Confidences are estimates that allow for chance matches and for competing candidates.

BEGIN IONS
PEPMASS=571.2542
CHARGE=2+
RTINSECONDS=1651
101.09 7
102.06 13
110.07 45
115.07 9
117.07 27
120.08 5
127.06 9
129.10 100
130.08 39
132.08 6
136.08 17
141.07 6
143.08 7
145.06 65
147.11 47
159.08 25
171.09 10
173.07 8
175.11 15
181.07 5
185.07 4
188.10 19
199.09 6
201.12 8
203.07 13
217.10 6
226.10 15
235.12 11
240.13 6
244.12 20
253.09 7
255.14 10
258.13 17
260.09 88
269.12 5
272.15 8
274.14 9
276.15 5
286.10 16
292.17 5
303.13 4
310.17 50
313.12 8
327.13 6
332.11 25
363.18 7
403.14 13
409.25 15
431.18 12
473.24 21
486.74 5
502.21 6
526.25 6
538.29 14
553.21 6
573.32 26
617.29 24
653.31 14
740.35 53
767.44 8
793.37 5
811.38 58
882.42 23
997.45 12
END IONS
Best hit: SGDAASDEVYK (high, 99%)
Mass error: +0.3 ppm | Explained intensity: 58% | Observed mass: 1140.494 Da | Order not shown by the fragments: S1-G2
Matched peaks:
102.06 → imm(E)
117.07 → a2+
129.10 → y1-H2O+
136.08 → imm(Y)
141.07 → internal AS-H2O
143.08 → internal AA
145.06 → b2+
147.11 → y1+
159.08 → internal AS
260.09 → b3+
292.17 → y2-H2O+
310.17 → y2+
332.11 → internal SDE
409.25 → y3+
431.18 → internal SDEV
538.29 → y4+
653.31 → y5+
740.35 → y6+
793.37 → y7-H2O+
811.38 → y7+
882.42 → y8+
997.45 → y9+

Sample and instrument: The sample material stems from Campylobacter jejuni subsp. jejuni 81116. The sample: strain: 81116; genome: CP000814; material: cells; extract: periplasmic proteins (osmotic shock, TCA precipitation); medium: BHI with 5% fetal bovine serum; time: 16-18 h; setting: microaerobic, 37 °C. Proteins were proteolysed with trypsin. Source instrument: Q Exactive.